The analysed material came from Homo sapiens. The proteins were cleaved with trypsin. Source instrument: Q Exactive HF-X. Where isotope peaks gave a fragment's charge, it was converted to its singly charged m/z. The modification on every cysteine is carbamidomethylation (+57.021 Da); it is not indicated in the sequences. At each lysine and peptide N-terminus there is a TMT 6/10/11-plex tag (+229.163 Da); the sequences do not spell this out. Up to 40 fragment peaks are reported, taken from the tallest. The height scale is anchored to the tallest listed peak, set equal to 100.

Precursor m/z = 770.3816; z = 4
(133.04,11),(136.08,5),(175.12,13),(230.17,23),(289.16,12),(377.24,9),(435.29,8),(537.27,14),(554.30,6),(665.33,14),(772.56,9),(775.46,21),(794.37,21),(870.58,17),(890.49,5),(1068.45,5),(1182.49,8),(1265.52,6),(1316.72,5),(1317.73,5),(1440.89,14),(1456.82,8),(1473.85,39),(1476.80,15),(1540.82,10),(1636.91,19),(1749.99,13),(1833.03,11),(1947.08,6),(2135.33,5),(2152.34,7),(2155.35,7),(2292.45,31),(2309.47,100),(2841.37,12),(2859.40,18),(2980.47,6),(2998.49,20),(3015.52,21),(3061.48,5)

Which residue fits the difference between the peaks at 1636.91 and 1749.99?
Difference 113.08, in line with leucine or isoleucine (L/I) (residue mass 113.08).

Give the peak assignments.
175.12: y1 | 289.16: y2 | 775.46: y4 | 890.49: y5 | 1473.85: y8 | 1636.91: y9 | 1749.99: y10 | 377.24: b1 | 537.27: b2 | 665.33: b3 | 794.37: b4 | 1068.45: b6 | 1182.49: b7 | 1456.82: y8-NH3 | 1833.03: y11-CH4SO | 1947.08: y12-CH4SO | 1265.52: b8-CH4SO | 133.04: Imm-C(cam) | 136.08: Imm-Y | 230.17: tag ion

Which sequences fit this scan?
1. FCQECNNM(+15.99)LYPKEDKENR [0.99]

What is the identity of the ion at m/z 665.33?
m/z 665.33 is b3: the first 3 residues (FCQ), charge 1+.

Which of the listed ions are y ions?
y1, y2, y4, y5, y8, y9 and y10.